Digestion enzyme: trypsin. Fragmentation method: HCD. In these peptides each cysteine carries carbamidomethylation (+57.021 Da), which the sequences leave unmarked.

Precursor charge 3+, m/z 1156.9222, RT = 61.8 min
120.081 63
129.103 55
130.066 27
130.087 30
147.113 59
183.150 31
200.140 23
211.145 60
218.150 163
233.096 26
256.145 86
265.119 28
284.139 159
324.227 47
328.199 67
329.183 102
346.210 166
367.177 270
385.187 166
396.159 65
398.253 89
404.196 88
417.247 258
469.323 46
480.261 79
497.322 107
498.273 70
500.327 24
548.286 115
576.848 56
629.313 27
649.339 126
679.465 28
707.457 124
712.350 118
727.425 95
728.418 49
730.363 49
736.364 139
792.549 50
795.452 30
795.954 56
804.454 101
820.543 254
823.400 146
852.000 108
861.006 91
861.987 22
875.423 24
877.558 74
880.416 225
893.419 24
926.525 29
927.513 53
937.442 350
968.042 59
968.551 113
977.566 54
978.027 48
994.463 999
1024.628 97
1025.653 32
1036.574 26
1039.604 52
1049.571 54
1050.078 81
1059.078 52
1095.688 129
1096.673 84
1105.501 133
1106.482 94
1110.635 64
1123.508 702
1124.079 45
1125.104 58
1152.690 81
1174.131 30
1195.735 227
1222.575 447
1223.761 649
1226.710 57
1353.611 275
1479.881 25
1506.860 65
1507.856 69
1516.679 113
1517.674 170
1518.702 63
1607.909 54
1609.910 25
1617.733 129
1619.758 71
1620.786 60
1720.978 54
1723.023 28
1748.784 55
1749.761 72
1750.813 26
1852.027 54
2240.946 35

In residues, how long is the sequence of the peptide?
Number of residues: 34.

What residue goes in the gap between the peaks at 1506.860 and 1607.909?
gap=101.049; residue=threonine (T); residue mass=101.048

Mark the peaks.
[(994.463, "y(11)"), (1123.508, "y(12)"), (1222.575, "y(13)"), (937.442, "y(10)"), (1353.611, "y(14)"), (367.177, "int. PWT-H2O"), (417.247, "y(4)"), (820.543, "b(8)"), (880.416, "y(9)"), (1517.674, "y(15) M+1"), (385.187, "int. PWT"), (346.210, "y(3)"), (218.150, "y(2)"), (284.139, "int. PW"), (823.400, "y(8)"), (736.364, "y(7)"), (1105.501, "y(12)-H2O"), (1617.733, "y(16)"), (1095.688, "b(11)"), (649.339, "y(6)"), (707.457, "b(7)"), (548.286, "y(5)"), (968.551, "b(19)-H2O^2+ M+1"), (1516.679, "y(15)"), (852.000, "b(17)-H2O^2+"), (497.322, "b(5)"), (329.183, "y(3)-NH3"), (804.454, "b(16)^2+"), (1024.628, "b(10)"), (1106.482, "y(12)-NH3"), (861.006, "b(17)^2+"), (398.253, "b(4)"), (256.145, "int. PW-CO"), (1050.078, "b(20)-NH3^2+"), (1152.690, "b(12)"), (877.558, "b(9)"), (498.273, "int. PWTL"), (1507.856, "b(15) M+1"), (328.199, "y(3)-H2O"), (396.159, "int. MTY"), (1506.860, "b(15)"), (120.081, "imm. F"), (211.145, "int. PL"), (147.113, "y(1)"), (968.042, "b(19)-H2O^2+"), (795.954, "b(16)-NH3^2+"), (576.848, "b(12)^2+"), (1748.784, "y(17)"), (129.103, "y(1)-H2O"), (1720.978, "b(17)"), (1607.909, "b(16)"), (1049.571, "b(20)-H2O^2+"), (1852.027, "b(18)"), (792.549, "a(8)"), (730.363, "int. PWTLMT"), (324.227, "int. PLI"), (469.323, "a(5)"), (1124.079, "b(21)^2+"), (183.150, "int. PL-CO"), (130.087, "y(1)-NH3"), (795.452, "b(16)-H2O^2+"), (926.525, "b(18)^2+"), (265.119, "int. TY"), (679.465, "a(7)"), (629.313, "int. PWTLM"), (233.096, "int. MT"), (200.140, "y(2)-H2O")]

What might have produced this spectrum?
  LAGRVPLIGFAGAPWTLMTYMVEGGGSSTMAQAK (prob. 99%)

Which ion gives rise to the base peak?
The signal at m/z 994.463 is annotated y(11): the last 11 residues (GGGSSTMAQAK), charge 1+.

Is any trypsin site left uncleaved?
1 skipped, after R4.